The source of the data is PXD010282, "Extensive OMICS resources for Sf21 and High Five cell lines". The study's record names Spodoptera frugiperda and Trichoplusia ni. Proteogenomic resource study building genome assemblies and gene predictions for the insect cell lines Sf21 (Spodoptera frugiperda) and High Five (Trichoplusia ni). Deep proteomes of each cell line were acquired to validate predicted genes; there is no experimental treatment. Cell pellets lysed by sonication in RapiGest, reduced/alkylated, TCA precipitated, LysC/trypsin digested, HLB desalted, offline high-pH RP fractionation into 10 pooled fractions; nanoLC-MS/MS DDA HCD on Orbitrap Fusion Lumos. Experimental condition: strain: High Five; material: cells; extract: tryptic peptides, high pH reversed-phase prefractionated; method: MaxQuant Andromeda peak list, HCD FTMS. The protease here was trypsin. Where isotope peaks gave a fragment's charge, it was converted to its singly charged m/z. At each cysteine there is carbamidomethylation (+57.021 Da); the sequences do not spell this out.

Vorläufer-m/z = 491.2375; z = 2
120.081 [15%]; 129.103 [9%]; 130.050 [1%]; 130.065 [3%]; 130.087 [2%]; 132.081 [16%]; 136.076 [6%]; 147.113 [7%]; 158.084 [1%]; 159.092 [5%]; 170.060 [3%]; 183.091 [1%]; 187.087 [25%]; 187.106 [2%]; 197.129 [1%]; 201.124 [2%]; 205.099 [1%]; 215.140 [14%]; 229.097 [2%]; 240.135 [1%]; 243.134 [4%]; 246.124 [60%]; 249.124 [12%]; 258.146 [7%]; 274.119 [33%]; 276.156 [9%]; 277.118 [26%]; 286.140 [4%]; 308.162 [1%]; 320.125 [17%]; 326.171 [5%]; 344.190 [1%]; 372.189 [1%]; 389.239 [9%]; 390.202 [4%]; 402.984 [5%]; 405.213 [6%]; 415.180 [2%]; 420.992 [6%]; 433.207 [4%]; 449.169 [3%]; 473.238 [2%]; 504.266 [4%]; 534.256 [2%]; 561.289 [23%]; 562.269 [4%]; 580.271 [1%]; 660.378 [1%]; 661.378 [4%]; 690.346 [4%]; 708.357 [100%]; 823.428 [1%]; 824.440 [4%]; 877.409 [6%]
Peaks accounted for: 120.081 -> imm F; 129.103 -> y1-H2O; 130.087 -> y1-NH3; 147.113 -> y1; 159.092 -> imm W; 205.099 -> int FG; 215.140 -> int LE-CO; 243.134 -> int LE; 246.124 -> a2; 258.146 -> y2-H2O; 274.119 -> b2; 276.156 -> y2; 286.140 -> int GDL; 320.125 -> int FGD; 389.239 -> y3; 415.180 -> int GDLE; 433.207 -> int FGDL; 504.266 -> y4; 561.289 -> y5; 690.346 -> y6-H2O; 708.357 -> y6; 877.409 -> y7-NH3
Top hit: SWFGDLEK, very strong, 99%
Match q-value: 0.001; Neutral mass: 980.460 Da; Order not shown by the fragments: S1-W2